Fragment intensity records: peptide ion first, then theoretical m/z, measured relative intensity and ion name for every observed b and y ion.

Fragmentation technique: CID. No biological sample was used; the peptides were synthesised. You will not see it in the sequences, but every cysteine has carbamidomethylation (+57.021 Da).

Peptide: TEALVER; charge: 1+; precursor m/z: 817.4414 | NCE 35
231.098,1 [b2]
302.135,10 [b3]
403.230,2 [y3]
415.219,8 [b4]
514.287,3 [b5]
516.314,3 [y4]
587.351,100 [y5]
643.330,2 [b6]
716.394,3 [y6]

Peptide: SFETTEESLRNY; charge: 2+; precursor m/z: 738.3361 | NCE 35
235.108,9 [b2]
296.124,49 [y2]
364.150,12 [b3]
452.225,100 [y3]
465.198,11 [b4]
556.765,26 [y9++]
565.309,29 [y4]
566.246,12 [b5]
590.778,37 [b10++]
621.286,15 [y10++]
647.799,65 [b11++]
652.341,48 [y5]
695.288,16 [b6]

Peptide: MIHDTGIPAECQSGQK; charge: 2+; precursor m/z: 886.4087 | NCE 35
382.191,4 [b3]
419.225,2 [y4]
497.218,3 [b4]
598.265,5 [b5]
655.287,12 [b6]
707.314,6 [y6]
764.346,28 [y14++]
768.371,64 [b7]
813.356,1 [b15++]
820.888,2 [y15++]
836.357,5 [y7]
865.424,3 [b8]
907.394,2 [y8]
936.461,2 [b9]
1004.447,100 [y9]
1065.503,4 [b10]
1117.531,4 [y10]
1174.552,11 [y11]
1275.600,9 [y12]
1353.593,1 [b12]
1390.627,9 [y13]
1440.625,1 [b13]
1625.705,1 [b15]

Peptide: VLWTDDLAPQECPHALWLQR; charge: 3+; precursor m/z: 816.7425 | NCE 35
399.239,3 [b3]
500.287,3 [b4]
510.791,2 [y8++]
590.806,3 [y9++]
602.341,1 [y4]
615.314,4 [b5]
655.327,2 [y10++]
715.425,1 [y5]
730.341,3 [b6]
767.883,100 [y12++]
786.462,1 [y6]
803.401,44 [y13++]
843.425,7 [b7]
859.943,12 [y14++]
914.462,17 [b8]
917.457,16 [y15++]
974.970,23 [y16++]
1016.983,2 [b17++]
1025.494,36 [y17++]
1118.534,32 [y18++]
1180.604,1 [y9]

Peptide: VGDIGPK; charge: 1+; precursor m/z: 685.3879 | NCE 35
244.166,17 [y2]
272.124,3 [b3]
301.187,34 [y3]
385.208,1 [b4]
414.271,100 [y4]
442.230,4 [b5]
529.298,8 [y5]
539.282,3 [b6]
586.320,4 [y6]

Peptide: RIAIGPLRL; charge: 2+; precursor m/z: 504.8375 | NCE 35
270.192,4 [b2]
288.203,2 [y2]
304.698,7 [b6++]
341.230,13 [b3]
426.787,15 [y8++]
439.290,100 [b8++]
454.314,41 [b4]
498.340,7 [y4]
511.335,39 [b5]
555.361,20 [y5]
608.388,4 [b6]
668.445,13 [y6]
721.472,52 [b7]
739.482,50 [y7]
852.567,50 [y8]
877.573,4 [b8]

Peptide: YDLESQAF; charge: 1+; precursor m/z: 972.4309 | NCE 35
365.182,2 [y3]
392.182,4 [b3]
452.214,5 [y4]
521.224,9 [b4]
581.257,4 [y5]
608.256,5 [b5]
694.341,7 [y6]
736.315,37 [b6]
807.352,100 [b7]
809.368,2 [y7]

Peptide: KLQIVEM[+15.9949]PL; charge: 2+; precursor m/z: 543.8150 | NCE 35
229.155,64 [y2]
242.186,3 [b2]
370.245,8 [b3]
376.190,33 [y3]
429.741,10 [b7++]
478.268,9 [b8++]
483.329,26 [b4]
505.233,37 [y4]
582.397,51 [b5]
604.301,19 [y5]
711.440,32 [b6]
717.385,10 [y6]
845.444,3 [y7]
858.475,100 [b7]